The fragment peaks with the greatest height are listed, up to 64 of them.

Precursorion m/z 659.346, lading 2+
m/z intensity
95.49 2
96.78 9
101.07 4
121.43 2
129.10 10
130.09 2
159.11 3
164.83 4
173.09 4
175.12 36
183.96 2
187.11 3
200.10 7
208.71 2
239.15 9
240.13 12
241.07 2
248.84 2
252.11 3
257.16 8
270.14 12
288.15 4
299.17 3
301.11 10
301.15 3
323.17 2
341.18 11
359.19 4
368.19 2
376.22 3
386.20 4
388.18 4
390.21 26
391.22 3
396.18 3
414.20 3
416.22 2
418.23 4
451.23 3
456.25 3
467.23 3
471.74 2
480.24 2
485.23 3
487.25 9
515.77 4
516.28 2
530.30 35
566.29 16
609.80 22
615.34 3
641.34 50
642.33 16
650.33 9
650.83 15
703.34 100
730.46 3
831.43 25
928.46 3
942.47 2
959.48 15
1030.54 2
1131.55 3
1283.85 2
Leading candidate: VSTAQKPTDSQR
Estimated probability: 90%
Modifications: none
Chemical formula: C53H92N18O21
Calculated mass: 1316.6684 Da
Explained intensity: 63%
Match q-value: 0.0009
Neutral mass: 1316.677 Da
Residues whose order the peaks leave open: P7-D9, S10-Q11
Peak labels: 175.12 y1 +R; 390.21 y3 +SQ; 703.34 y6 +PTD; 831.43 y7 +K; 416.22 y7²⁺; 959.48 y8 +Q; 480.24 y8²⁺; 1030.54 y9 +A; 515.77 y9²⁺; 566.29 y10²⁺ +T; 609.80 y11²⁺ +S; 187.11 b2 +VS; 288.15 b3 +T; 359.19 b4 +A; 487.25 b5 +Q; 615.34 b6 +K; 928.46 b9 +PTD; 942.47 y8-NH3; 471.74 y8-NH3²⁺; 270.14 b3-H2O; 341.18 b4-H2O; 299.17 b6-H2O²⁺; 159.11 a2; 650.33 p-H2O²⁺; 650.83 p-NH3²⁺; 173.09 internal-TA; 200.10 internal-AQ; 257.16 internal-QK; 301.15 internal-TAQ; 388.18 internal-STAQ; 101.07 Imm-Q

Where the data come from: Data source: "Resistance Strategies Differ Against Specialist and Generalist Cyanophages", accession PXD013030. Recorded for this sample: organism: Synechococcus; treatment: cyanophage infection. Protease for the digest: trypsin. How were the spectra acquired? On Q Exactive, using HCD.